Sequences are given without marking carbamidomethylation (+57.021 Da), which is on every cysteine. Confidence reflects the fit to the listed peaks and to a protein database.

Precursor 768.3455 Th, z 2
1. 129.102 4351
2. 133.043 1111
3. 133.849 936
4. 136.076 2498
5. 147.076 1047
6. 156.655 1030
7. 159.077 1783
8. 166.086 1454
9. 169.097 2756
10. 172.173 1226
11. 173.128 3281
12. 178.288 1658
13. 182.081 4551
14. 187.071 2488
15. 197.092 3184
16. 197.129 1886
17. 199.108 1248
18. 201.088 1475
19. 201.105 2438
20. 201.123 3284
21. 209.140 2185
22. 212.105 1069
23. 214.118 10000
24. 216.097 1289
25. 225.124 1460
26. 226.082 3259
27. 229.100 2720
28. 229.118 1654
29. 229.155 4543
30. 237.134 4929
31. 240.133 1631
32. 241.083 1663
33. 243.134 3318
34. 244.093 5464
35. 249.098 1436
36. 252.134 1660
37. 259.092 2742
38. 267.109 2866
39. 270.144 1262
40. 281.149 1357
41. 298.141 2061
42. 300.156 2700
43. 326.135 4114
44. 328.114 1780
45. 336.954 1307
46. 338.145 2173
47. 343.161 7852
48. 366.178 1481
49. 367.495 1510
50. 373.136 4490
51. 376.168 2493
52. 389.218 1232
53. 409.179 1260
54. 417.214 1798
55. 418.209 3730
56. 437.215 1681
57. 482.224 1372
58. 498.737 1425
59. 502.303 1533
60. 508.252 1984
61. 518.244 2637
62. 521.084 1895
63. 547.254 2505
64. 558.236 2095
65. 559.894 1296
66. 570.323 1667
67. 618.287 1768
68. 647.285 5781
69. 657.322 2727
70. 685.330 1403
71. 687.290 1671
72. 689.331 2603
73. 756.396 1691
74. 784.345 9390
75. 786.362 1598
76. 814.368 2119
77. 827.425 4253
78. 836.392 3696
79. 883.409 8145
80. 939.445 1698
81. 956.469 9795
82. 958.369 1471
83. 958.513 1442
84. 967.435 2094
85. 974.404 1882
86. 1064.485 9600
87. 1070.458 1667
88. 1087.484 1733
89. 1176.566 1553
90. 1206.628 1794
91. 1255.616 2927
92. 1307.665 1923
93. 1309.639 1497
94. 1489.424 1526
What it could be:
- VNEEPMFAAEHVY | secure, 99%
PTMs: none; Formula: C69H98N16O22S; Precursor mass error: +0.1 ppm; Cleavages seen: 11 of 12; Cleavage: one end was not made by the enzyme
Peaks accounted for:
immonium Y	136.076
y1	182.081
b2-17	197.092
b2	214.118
y2	281.149
b3-17	326.135
internal AEH	338.145
b3	343.161
internal EHV	366.178
internal NEE	373.136
internal PMF	376.168
y3	418.209
internal AEHV	437.215
internal PMFAA	518.244
y4	547.254
y5	618.287
internal PMFAAE	647.285
y6	689.331
y7	836.392
y8	967.435
y9	1064.485

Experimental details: Organism of origin: Caenorhabditis elegans. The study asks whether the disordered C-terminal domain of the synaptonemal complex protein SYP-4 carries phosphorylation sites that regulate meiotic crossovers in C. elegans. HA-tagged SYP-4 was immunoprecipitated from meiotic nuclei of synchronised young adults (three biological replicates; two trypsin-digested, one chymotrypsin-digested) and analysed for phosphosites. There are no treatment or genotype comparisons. Experimental condition: strain: syp-4::ha(ie29); gfp::cosa-1(meIs8); genotype: HA-tagged SYP-4, GFP-tagged COSA-1; material: meiotic nuclei from germline; time: young adult (48 hours after L1); medium: peptone-enriched nematode growth medium with E. coli OP50; treatment: bait: anti-HA antibody (SYP-4::HA); extract: anti-HA immunoprecipitation, in-gel digestion. The peptides come from proteins digested with chymotrypsin.